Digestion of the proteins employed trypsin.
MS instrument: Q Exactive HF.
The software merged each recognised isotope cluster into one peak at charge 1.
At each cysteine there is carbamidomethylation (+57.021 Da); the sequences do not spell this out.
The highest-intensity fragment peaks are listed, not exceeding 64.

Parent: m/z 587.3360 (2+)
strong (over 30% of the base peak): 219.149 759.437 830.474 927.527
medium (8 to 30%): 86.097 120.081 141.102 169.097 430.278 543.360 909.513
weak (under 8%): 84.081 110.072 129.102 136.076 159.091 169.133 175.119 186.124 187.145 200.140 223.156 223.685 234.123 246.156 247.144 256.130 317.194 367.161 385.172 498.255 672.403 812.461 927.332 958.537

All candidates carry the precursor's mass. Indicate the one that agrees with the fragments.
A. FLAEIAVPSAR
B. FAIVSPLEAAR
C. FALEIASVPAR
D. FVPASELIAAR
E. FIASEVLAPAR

Candidate D, FVPASELIAAR.

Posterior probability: 0.99
Annotated peaks:
ion	m/z
y1	175.119
y2	246.156
y3	317.194
y4	430.278
y5	543.360
y6	672.403
y7	759.437
y8	830.474
y9	927.527
b2	247.144
y8-18	812.461
y9-18	909.513
a2	219.149
internal-PA-28	141.102
internal-PA	169.097
internal-PAS	256.130
internal-PASE	385.172
internal-PASEL	498.255
L/I immonium	86.097
F immonium	120.081